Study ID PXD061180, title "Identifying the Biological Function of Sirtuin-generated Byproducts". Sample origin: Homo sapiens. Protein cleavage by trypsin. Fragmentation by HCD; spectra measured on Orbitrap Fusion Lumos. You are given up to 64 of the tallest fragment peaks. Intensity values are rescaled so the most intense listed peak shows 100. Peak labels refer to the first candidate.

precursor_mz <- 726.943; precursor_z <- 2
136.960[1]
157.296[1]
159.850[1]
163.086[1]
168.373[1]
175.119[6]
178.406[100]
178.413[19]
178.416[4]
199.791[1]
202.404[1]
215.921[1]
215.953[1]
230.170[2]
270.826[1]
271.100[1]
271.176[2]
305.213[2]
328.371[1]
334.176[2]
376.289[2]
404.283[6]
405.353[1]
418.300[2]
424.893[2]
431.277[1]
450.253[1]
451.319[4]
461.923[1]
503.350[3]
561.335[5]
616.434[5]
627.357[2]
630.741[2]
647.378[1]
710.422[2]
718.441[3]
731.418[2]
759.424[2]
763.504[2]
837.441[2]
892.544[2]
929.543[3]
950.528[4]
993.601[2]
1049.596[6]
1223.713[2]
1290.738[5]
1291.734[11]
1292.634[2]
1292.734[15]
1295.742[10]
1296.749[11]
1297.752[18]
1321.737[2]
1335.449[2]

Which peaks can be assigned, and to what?
175.119 y1
271.176 y2-17
305.213 tag ion
376.289 a1
404.283 b1
503.350 b2
561.335 y5
616.434 b3
763.504 b4
837.441 y7
892.544 b5
950.528 y8
993.601 b6
1049.596 y9

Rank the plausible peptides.
[TMTpro]-VVLFETATLR (confident, 99%)